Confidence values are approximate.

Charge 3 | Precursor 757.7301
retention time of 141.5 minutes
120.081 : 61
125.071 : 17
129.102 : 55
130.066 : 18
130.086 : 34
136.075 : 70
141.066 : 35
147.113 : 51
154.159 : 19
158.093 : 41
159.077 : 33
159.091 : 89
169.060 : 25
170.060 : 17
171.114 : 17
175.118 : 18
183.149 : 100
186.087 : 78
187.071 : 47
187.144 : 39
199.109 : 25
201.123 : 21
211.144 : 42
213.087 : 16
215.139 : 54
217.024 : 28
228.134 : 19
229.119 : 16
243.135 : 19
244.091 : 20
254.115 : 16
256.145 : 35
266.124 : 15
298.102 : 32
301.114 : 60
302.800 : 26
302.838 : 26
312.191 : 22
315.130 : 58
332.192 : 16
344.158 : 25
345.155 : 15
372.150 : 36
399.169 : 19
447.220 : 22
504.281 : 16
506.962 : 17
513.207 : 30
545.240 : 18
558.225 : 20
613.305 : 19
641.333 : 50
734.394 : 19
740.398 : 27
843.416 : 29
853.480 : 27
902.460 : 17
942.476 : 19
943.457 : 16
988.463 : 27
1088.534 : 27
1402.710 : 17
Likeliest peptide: GENAWPITSTTFILVHQTQK [very likely, 90%]
Modifications: none
Molecular formula: C103H159N27O31
Backbone bonds with an ion: 9 of 19
Protein's organism: Proteus mirabilis
Neutral mass: 2270.168 Da
Peak identities: imm F = 120.081, y1-18 = 129.102, y1-17 = 130.086, y1 = 147.113, a2 = 159.077, imm W = 159.091, b2-18 = 169.060, b2 = 187.071, b3 = 301.114, int. PIT = 312.191, int. ENA = 315.130, a4 = 344.158, b4 = 372.150, y4 = 504.281, b5 = 558.225, y5 = 641.333, y6 = 740.398, y7 = 853.480

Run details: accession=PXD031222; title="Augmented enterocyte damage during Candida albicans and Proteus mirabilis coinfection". Organisms in this study: Candida albicans and Proteus mirabilis HI4320. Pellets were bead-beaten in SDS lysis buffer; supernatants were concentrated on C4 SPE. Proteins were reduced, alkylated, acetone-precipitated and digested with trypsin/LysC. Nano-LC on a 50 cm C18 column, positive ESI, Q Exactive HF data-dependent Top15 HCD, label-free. The sample: strain: HI4320; medium: KBM cell culture medium; treatment: none (unconditioned medium); time: 5 h. Enzyme used for proteolysis: trypsin. Spectra were acquired on Q Exactive HF.